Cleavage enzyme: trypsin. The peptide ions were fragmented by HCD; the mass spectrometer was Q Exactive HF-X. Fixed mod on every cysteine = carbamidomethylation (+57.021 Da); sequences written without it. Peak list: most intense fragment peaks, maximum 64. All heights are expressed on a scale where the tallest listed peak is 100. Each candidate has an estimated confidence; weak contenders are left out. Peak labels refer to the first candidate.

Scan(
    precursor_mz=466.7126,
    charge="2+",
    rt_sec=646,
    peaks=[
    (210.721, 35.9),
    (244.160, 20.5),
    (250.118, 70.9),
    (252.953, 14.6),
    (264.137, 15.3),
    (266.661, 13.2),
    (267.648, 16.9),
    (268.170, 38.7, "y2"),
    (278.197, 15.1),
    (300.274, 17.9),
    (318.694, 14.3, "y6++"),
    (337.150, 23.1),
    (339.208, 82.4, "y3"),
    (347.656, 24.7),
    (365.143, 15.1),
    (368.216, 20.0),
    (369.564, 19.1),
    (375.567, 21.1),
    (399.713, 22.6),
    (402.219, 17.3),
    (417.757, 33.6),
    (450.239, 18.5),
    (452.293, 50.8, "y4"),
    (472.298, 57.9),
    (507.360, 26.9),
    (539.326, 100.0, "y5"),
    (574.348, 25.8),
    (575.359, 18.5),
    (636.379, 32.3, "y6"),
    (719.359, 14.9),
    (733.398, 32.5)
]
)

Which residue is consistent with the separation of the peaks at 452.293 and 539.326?
Subtraction gives 87.033, which matches the residue mass of serine (S) (87.032).

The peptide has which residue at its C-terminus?
Arginine, written R.

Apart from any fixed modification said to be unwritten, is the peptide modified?
Yes: phosphorylation on S2 and a heavy SILAC label on R8.

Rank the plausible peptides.
ES[Phospho]PSLASR[Label:13C(6)] (confidence 99%)

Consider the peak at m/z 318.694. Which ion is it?
What appears at m/z 318.694 is y6++, namely the last 6 residues (PSLASR), charge 2+.

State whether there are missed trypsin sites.
No missed sites.